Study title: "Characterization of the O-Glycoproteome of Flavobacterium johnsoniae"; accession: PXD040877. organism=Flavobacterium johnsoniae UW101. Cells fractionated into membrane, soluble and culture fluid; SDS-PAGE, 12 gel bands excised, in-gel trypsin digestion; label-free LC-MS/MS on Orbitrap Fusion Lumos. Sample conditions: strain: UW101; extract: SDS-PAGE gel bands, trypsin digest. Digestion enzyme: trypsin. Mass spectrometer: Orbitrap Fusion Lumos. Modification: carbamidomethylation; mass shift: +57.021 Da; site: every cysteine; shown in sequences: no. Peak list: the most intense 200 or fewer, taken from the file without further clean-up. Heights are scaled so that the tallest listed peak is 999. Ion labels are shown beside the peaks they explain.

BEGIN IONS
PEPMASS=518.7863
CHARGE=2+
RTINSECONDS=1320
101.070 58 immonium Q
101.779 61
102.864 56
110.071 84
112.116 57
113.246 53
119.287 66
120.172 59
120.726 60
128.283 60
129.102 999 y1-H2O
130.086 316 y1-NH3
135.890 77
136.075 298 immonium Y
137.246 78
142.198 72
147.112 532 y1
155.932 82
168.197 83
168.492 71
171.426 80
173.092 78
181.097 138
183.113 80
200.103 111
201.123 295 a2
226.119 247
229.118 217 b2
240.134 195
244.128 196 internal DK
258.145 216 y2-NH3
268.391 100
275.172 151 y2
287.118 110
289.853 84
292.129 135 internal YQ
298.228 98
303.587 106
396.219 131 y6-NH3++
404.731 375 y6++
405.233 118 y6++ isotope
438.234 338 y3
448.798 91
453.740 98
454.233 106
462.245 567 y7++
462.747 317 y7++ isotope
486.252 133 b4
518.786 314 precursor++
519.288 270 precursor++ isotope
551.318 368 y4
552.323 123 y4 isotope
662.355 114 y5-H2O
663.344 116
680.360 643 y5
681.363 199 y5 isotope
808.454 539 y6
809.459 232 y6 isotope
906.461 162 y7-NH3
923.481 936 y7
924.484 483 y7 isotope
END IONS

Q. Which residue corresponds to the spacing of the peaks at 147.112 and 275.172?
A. A difference of 128.060 is observed; it matches glutamine (Q), residue mass 128.059.

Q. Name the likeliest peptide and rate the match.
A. IDKELYQK
ID confidence: high
Other contenders: -